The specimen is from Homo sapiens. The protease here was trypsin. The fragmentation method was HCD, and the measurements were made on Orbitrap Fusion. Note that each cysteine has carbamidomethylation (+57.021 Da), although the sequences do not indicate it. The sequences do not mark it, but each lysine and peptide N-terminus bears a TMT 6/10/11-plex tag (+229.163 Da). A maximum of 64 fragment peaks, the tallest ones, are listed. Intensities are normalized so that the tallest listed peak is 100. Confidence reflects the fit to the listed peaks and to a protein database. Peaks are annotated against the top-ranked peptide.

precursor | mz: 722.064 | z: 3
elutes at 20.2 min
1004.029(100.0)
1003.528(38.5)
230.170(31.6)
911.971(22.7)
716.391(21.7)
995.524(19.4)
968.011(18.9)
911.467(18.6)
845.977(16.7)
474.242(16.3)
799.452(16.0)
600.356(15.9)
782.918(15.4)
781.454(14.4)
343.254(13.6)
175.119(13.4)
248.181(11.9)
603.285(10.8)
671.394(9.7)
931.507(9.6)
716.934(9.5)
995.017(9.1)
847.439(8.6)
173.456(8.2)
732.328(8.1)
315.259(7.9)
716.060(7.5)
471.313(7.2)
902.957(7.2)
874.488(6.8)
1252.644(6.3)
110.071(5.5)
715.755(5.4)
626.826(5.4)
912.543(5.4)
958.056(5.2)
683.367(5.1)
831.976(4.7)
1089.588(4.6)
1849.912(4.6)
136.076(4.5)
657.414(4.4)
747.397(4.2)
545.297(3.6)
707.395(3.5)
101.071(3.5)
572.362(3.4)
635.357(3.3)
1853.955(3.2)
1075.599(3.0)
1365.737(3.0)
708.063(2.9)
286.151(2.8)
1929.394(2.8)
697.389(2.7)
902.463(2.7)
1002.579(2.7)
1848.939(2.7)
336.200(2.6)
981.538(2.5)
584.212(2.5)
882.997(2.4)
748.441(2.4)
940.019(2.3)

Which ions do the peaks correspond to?
ion	m/z
y(1)	175.119
y(4)	474.242
y(5)	603.285
y(6)	732.328
y(7)	1089.588
y(7)^2	545.297
y(8)	1252.644
y(8)^2	626.826
y(9)	1365.737
y(9)^2	683.367
y(10)^2	747.397
y(11)^2	782.918
y(12)^2	847.439
y(13)^2	911.467
b(1)	343.254
b(2)	471.313
b(3)	600.356
b(4)	671.394
b(5)	799.452
b(6)	912.543
b(7)	1075.599
b(8)^2	716.934
b(9)^2	781.454
b(10)^2	845.977
b(11)^2	874.488
b(12)^2	931.507
y(2)-NH3	286.151
y(13)-H2O^2	902.463
y(13)-NH3^2	902.957
a(1)	315.259
a(3)	572.362
prec-H2O^3	716.060
prec-NH3^3	716.391
Imm-Q	101.071
Imm-Y	136.076
tag ion	230.170
y(13)^2 iso1	911.971

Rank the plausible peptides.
{"LQEAQLYKEEGNQR": "firm"}